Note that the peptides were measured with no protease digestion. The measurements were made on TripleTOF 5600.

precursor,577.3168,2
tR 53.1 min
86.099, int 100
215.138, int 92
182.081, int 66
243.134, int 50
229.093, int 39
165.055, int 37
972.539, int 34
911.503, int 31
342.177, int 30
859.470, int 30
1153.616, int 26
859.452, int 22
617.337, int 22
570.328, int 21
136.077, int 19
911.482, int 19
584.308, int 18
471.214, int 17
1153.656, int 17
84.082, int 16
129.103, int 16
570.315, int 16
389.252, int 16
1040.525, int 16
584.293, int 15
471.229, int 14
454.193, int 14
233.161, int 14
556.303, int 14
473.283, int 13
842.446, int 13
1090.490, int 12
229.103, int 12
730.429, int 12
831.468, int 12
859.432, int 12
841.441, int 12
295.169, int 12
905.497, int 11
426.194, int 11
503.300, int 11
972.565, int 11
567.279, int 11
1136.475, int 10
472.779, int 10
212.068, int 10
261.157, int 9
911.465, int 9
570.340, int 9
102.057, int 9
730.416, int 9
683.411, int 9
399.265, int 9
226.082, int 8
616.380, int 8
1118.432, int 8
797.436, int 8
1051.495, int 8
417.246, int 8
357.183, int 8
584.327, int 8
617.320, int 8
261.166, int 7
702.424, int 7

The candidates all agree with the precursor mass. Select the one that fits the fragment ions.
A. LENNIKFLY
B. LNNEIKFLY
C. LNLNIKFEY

LENNIKFLY, choice A. b and y ions matched: 13 for A, 10 for B and 3 for C.

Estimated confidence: 0.99
Peak annotations:
* 84.082 = imm K-17
* 86.099 = imm L/I
* 102.057 = imm E
* 136.077 = imm Y
* 182.081 = y1
* 215.138 = a2
* 229.093 = NN internal
* 233.161 = FL-28 internal
* 243.134 = b2
* 261.157 = FL internal
* 295.169 = y2
* 342.177 = NNI internal
* 357.183 = b3
* 389.252 = IKF internal
* 454.193 = b4-17
* 471.214 = b4
* 503.300 = NIKF internal
* 556.303 = a5
* 567.279 = b5-17
* 570.328 = y4
* 584.308 = b5
* 683.411 = y5
* 797.436 = y6
* 831.468 = a7
* 841.441 = b7-18
* 842.446 = b7-17
* 859.470 = b7
* 911.503 = y7
* 972.539 = b8
* 1040.525 = y8
* 1153.616 = prec